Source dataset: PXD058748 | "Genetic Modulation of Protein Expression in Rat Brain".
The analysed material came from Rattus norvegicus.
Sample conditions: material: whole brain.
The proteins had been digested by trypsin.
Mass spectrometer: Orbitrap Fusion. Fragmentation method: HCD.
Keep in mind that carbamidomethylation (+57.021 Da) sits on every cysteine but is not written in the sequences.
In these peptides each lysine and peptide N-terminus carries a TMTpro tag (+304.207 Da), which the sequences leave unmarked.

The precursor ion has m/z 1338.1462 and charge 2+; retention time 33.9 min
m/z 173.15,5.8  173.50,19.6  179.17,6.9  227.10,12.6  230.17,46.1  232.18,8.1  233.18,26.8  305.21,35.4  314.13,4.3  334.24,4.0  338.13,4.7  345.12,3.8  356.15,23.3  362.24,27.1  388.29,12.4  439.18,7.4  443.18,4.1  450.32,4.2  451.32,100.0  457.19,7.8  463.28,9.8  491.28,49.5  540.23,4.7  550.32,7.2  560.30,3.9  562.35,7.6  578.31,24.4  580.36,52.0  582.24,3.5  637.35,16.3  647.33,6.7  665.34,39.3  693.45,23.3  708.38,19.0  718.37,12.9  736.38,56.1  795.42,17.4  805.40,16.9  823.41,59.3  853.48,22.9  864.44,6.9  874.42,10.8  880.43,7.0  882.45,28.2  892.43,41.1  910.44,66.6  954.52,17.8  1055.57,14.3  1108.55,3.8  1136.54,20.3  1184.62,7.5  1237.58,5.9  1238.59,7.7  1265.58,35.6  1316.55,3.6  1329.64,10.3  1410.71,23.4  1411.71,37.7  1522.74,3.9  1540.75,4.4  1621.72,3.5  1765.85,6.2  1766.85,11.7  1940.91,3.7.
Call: GESSASSPEEPEETTCLEK - very strong
Chemical formula: C98[13C]14H181N23[15N]4O45S
Error: +0.1 ppm
Explained intensity: 85%
Bond coverage: 16 of 18
Species: Rattus norvegicus
Observed mass: 2674.278 Da
Order not shown by the fragments: P8-E9, P11-E12
Peaks accounted for: 227.10 [internal PE], 305.21 [intact tag], 314.13 [internal SPE], 334.24 [a1], 338.13 [internal PEE-H2O], 356.15 [internal PEE], 362.24 [b1], 443.18 [internal SPEE], 451.32 [y1], 457.19 [internal PEET], 463.28 [a2], 491.28 [b2], 550.32 [a3], 560.30 [b3-H2O], 562.35 [y2-H2O], 578.31 [b3], 580.36 [y2], 582.24 [internal PEEPE], 637.35 [a4], 647.33 [b4-H2O], 665.34 [b4], 693.45 [y3], 708.38 [a5], 718.37 [b5-H2O], 736.38 [b5], 795.42 [a6], 805.40 [b6-H2O], 823.41 [b6], 853.48 [y4], 874.42 [y12-H2O++], 882.45 [a7], 892.43 [b7-H2O], 910.44 [b7], 954.52 [y5], 1055.57 [y6], 1108.55 [a9], 1136.54 [b9], 1184.62 [y7], 1237.58 [a10], 1238.59 [a10 iso1], 1265.58 [b10], 1329.64 [parent-NH3++], 1410.71 [y9], 1411.71 [y9 iso1], 1765.85 [y12], 1766.85 [y12 iso1]